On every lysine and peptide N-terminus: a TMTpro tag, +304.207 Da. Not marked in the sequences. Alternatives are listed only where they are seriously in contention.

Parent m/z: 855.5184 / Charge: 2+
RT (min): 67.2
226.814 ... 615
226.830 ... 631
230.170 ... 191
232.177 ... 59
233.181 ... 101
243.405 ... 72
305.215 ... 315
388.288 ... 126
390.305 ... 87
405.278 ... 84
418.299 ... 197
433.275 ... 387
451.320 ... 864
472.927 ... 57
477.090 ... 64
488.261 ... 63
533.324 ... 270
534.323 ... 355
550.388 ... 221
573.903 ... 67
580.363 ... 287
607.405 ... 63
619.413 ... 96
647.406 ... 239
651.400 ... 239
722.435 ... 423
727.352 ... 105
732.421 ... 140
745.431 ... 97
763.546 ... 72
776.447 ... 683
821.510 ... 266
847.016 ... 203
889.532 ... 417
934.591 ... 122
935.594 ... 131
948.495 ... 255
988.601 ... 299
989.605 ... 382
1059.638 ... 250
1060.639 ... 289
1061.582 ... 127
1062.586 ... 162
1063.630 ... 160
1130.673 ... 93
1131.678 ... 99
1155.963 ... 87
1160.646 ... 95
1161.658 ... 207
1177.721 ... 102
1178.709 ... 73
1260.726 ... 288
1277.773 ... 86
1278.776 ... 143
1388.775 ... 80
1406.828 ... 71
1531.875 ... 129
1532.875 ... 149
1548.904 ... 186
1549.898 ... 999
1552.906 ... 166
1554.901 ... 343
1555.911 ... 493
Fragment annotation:
cleaved tag	305.215
a_1	405.278
b_1	433.275
y_1	451.320
b_2	534.323
y_2	580.363
a_3	619.413
b_3	647.406
y_3	651.400
y_4	722.435
b_4	776.447
y_5	821.510
b_5	889.532
y_6	934.591
y_6 M+1	935.594
b_6	988.601
b_7	1059.638
b_7 M+1	1060.639
y_7	1063.630
b_8	1130.673
b_8 M+1	1131.678
y_9	1277.773
Candidate peptides:
* QTLEIVAAEK: 0.99
Calculated mass: 1709.0220 Da | Mass error: +0.1 ppm | Matched intensity: 43% | Bond coverage: 9 of 9 | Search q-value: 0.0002 | Protein match: Uncharacterized protein (Bd1399, Q6MN62) | Precursor neutral mass: 1709.022 Da | Order taken from the database: none

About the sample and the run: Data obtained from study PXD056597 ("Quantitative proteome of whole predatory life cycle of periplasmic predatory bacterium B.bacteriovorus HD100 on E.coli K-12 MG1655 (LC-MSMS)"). Biological source: Bdellovibrio bacteriovorus HD100. Experimental condition: strain: HD100 and K-12 MG1655; material: cell pellet; genotype: wild type; medium: Ca/HEPES buffer. Proteins were subjected to digestion with trypsin. For these measurements the instrument was Orbitrap Fusion Lumos.